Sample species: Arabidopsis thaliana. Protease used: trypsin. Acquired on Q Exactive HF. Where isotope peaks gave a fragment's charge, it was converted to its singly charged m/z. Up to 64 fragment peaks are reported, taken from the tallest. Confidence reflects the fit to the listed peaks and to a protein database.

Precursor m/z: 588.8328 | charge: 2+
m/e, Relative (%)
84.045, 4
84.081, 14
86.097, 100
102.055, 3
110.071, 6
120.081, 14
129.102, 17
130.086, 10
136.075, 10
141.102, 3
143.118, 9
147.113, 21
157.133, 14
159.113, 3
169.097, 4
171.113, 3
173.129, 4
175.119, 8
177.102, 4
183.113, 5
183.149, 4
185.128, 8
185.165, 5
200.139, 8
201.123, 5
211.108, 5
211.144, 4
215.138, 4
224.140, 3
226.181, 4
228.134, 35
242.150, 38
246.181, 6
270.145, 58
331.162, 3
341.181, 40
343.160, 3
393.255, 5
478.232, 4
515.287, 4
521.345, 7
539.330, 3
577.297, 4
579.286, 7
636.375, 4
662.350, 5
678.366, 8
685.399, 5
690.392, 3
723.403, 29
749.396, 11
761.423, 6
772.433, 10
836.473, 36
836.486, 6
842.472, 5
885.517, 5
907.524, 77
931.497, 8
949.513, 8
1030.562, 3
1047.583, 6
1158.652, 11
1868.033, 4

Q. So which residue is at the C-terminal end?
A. Arginine, symbol R.

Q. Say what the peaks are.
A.
| m/z | ion |
|---|---|
| 175.119 | y1 +R |
| 579.286 | y5 |
| 678.366 | y6 +V |
| 749.396 | y7 +A |
| 949.513 | y9 +LS |
| 228.134 | b2 +LN |
| 685.399 | y7-CH4SO |
| 772.433 | y8-CH4SO |
| 885.517 | y9-CH4SO |
| 931.497 | y9-H2O |
| 211.108 | b2-NH3 |
| 200.139 | a2 |
| 86.097 | L/I immonium |

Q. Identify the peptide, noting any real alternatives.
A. LNLSAVIM[+15.9949]GSR (good)

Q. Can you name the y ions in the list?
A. y1, y5, y6, y7 and y9.

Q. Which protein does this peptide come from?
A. Universal stress protein PHOS34 (PHOS34, Q8L4N1), residues 162 to 172; it is shared, with other genes numbering 1.